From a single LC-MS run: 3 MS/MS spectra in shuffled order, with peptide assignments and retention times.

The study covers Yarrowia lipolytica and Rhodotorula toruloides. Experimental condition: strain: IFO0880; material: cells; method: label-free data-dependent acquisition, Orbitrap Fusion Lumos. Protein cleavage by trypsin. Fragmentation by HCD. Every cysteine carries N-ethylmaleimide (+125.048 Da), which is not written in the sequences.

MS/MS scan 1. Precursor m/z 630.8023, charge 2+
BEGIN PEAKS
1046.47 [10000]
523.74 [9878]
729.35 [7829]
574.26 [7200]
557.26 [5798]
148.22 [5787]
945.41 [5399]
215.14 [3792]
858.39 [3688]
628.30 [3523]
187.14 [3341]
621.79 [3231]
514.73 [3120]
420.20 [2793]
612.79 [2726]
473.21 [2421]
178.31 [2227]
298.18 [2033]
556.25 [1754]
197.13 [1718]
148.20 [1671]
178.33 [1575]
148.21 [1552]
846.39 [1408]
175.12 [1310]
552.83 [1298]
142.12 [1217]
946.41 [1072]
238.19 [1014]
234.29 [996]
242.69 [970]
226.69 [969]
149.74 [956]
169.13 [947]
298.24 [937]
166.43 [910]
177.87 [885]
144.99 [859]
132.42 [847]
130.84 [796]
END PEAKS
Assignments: 175.12 [y1 +R], 420.20 [y3 +NM], 557.26 [y4 +H], 628.30 [y5 +A], 729.35 [y6 +T], 858.39 [y7 +E], 945.41 [y8 +S], 473.21 [y8++], 1046.47 [y9 +T], 523.74 [y9++], 574.26 [y10++ +T], 215.14 [b2 +LT], 514.73 [y9-H2O++], 197.13 [b2-H2O], 298.18 [b3-H2O], 187.14 [a2], 621.79 [p-H2O++]
Candidate: LTTSETAHNMR
Probability correct: 99%
Eluted at 21.5 min

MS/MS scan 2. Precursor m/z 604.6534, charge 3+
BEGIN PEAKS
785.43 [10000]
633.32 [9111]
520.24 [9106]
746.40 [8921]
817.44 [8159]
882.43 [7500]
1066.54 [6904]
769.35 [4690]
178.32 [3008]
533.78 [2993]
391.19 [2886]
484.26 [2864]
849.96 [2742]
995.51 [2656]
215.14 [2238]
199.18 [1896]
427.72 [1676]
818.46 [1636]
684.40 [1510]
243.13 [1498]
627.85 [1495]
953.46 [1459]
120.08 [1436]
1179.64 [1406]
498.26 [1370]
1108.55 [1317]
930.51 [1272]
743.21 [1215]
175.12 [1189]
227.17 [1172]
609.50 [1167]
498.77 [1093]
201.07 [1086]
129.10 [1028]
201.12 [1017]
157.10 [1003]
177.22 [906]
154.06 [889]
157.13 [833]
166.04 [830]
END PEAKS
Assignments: 175.12 [y1 +R], 391.19 [y3 +SE], 520.24 [y4 +E], 633.32 [y5 +L], 746.40 [y6 +L], 817.44 [y7 +A], 769.35 [b7], 882.43 [b8 +I], 995.51 [b9 +L], 498.26 [b9++], 1066.54 [b10 +A], 533.78 [b10++], 1179.64 [b11 +L], 199.18 [internal-IL-CO], 215.14 [internal-LE-CO], 227.17 [internal-IL], 243.13 [internal-LE]
Candidate: GPVREN(deam)DILALLESER
Probability correct: 90%
Eluted at 78.6 min

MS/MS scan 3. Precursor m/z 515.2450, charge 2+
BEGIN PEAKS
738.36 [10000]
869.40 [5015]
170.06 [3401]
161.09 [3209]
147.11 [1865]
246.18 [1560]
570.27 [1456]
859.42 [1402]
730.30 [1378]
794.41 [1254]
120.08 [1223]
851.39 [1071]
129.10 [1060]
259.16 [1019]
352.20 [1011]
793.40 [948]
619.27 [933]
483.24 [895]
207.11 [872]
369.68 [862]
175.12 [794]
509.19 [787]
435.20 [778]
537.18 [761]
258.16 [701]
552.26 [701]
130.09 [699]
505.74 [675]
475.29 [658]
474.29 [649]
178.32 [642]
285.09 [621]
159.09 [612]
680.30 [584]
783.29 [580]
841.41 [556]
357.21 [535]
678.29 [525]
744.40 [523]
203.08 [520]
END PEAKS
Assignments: 161.09 [y2 +AA], 678.29 [y7], 352.20 [b3 +THL], 483.24 [b4 +M], 570.27 [b5 +S], 738.36 [b7 +PA], 369.68 [b7++], 869.40 [b8 +M], 435.20 [b8++], 552.26 [b5-H2O], 851.39 [b8-H2O], 841.41 [a8], 203.08 [internal-AM]
Candidate: THLMSPAMAA
Probability correct: 98%
Eluted at 43.3 min